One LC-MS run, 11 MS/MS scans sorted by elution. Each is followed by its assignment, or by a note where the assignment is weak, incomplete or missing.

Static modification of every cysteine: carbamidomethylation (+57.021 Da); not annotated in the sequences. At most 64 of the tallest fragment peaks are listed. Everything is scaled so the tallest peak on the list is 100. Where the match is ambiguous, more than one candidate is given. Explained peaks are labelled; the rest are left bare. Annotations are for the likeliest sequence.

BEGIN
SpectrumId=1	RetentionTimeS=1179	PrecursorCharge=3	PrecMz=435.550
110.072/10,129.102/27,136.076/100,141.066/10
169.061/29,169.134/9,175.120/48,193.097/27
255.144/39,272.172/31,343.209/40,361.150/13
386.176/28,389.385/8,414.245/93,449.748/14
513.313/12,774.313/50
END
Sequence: not identified

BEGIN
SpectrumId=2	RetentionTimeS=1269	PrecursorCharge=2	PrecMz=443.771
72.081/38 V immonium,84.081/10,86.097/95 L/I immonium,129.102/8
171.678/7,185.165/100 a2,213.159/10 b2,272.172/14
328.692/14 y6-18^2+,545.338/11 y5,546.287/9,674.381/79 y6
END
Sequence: IVEIVSAR
Probability: 0.50

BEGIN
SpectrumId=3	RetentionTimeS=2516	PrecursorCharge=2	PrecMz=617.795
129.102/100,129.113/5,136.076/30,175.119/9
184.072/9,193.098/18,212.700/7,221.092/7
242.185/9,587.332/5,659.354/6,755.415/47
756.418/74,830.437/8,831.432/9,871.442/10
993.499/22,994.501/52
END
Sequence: not identified

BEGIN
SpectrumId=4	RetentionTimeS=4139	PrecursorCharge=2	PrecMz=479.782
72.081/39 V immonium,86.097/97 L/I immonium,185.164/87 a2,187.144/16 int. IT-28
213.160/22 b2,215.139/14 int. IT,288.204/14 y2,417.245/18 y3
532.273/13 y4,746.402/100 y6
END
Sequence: VITLDELR
Probability: 0.99
Modified residues: none | Bond coverage: 4 of 7 | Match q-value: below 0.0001

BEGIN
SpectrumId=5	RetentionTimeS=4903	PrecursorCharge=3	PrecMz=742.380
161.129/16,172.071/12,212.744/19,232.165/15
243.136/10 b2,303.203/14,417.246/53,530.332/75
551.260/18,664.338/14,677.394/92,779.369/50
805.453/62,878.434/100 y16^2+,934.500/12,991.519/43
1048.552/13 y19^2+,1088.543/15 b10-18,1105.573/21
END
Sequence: ELARAIEADHPDLVVSQM[Oxidation]SK
Probability: 0.25

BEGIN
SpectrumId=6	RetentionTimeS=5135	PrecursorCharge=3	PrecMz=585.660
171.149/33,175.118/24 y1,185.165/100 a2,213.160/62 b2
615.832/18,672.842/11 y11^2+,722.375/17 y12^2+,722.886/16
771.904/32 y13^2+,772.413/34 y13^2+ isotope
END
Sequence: LVVVDLEIEDDRIAR
Probability: 0.90
Modified residues: none | Bond coverage: 4 of 14 | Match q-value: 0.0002

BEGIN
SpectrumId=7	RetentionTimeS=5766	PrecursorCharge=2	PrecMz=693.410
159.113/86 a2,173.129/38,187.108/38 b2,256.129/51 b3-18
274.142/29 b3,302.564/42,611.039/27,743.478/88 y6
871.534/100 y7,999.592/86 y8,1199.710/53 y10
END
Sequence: SVSLQQTLQLIR
Probability: 0.90
Modified residues: none | Bond coverage: 5 of 11 | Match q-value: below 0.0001

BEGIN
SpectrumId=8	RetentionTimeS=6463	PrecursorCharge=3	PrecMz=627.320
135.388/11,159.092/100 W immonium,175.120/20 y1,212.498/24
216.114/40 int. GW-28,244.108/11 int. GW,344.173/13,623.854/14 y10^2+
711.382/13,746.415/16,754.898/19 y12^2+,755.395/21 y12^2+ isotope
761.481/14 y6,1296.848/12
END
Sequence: AGGWFDIQEDGILFRR
Probability: 0.90
Modified residues: none | Bond coverage: 4 of 15 | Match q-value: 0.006 | From protein: UDP-N-acetylglucosamine 1-carboxyvinyltransferase (murA, A0ACD4B1I0) | Location: 292-307

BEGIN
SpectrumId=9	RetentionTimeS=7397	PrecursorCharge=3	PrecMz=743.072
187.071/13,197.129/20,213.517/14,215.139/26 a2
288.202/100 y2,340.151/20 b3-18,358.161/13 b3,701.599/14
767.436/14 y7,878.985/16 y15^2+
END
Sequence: ELDITDLEVYRLPGPLDLR
Probability: 0.60

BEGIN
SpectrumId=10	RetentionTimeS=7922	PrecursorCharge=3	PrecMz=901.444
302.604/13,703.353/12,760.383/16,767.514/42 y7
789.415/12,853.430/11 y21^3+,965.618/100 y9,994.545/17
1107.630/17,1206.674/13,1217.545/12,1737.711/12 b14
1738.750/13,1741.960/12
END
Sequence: SGDDWERWNVETFDPTPVLGLLR
Probability: 0.60

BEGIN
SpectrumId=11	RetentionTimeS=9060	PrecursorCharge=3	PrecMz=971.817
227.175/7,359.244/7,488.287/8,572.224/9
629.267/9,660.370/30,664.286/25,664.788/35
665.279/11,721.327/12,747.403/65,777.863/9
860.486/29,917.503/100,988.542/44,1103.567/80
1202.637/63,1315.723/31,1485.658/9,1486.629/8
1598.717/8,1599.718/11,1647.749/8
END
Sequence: unassigned

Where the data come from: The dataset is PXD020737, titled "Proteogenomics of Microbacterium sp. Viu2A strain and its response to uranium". Sampled organism(s): Microbacterium sp. Recorded for this sample: strain: Viu2A. Proteolysis: trypsin. Mass spectrometer used: Q Exactive HF.